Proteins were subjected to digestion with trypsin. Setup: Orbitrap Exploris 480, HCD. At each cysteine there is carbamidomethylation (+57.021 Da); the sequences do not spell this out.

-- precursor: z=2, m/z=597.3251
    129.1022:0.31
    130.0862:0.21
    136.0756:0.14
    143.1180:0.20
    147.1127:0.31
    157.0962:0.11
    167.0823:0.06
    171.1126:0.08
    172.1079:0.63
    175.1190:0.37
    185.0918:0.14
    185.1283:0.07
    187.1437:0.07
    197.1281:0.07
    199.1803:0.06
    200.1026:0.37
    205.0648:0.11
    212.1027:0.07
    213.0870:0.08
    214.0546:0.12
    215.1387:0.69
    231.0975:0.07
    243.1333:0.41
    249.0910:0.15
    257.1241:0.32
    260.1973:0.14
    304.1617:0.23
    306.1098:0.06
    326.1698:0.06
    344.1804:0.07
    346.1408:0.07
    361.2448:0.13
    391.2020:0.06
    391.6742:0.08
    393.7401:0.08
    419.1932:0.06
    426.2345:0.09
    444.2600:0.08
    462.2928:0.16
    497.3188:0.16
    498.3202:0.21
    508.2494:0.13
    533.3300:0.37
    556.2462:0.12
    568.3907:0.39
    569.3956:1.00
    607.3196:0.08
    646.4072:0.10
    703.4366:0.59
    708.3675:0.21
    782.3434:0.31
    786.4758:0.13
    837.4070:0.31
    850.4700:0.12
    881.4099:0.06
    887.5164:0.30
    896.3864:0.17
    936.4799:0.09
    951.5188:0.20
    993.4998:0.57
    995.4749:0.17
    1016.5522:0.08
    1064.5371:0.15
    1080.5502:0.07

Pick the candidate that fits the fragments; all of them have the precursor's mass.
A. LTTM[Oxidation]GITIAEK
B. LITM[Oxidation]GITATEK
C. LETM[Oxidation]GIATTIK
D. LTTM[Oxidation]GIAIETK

C; LETM[Oxidation]GIATTIK.

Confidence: firm
Peak labels: 147.1127: y1, 260.1973: y2, 361.2448: y3, 462.2928: y4, 533.3300: y5, 646.4072: y6, 703.4366: y7, 850.4700: y8, 951.5188: y9, 243.1333: b2, 344.1804: b3, 129.1022: y1-H2O, 130.0862: y1-NH3, 786.4758: y8-CH4SO, 887.5164: y9-CH4SO, 326.1698: b3-H2O, 215.1387: a2, 306.1098: internal-TM[Oxidation]G, 419.1932: internal-TM[Oxidation]GI